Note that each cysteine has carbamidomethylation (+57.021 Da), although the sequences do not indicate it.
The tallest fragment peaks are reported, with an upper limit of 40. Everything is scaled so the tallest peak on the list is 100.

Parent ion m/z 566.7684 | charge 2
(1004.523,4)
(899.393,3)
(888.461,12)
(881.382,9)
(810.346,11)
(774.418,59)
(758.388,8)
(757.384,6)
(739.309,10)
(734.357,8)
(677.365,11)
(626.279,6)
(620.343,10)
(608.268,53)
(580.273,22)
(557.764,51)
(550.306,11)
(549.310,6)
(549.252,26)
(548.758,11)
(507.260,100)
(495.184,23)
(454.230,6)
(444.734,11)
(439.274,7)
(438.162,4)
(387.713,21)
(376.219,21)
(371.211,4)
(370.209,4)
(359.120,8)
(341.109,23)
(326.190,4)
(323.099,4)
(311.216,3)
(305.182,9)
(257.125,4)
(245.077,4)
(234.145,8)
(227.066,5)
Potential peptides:
1) EDNPGIMAASK - very high
Explained intensity: 79%
Cleavages seen: 8 of 10
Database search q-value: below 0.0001
Protein match: Probable malate:quinone oxidoreductase 2 (mqo2, P65424)
Precursor neutral mass: 1131.522 Da
Fragment ions: 227.066 is b2-H2O, 234.145 is y2, 245.077 is b2, 305.182 is y3, 341.109 is b3-H2O, 359.120 is b3, 376.219 is y4, 387.713 is y8++, 438.162 is b4-H2O, 444.734 is y9++, 495.184 is b5-H2O, 507.260 is y5, 557.764 is p-H2O++, 608.268 is b6-H2O, 620.343 is y6, 626.279 is b6, 677.365 is y7, 739.309 is b7-H2O, 757.384 is y8-NH3, 774.418 is y8, 810.346 is b8-H2O, 881.382 is b9-H2O, 888.461 is y9, 899.393 is b9

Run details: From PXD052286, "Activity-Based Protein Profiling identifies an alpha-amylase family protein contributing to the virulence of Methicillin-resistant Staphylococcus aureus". organism=Staphylococcus aureus. Sample details: strain: USA300 JE2; material: cells; medium: tryptic soy agar with 100 mM MgCl2; time: 24 h growth; extract: streptavidin enrichment of probe-labelled proteins. Protease used: trypsin. Setup: LTQ Orbitrap, CID.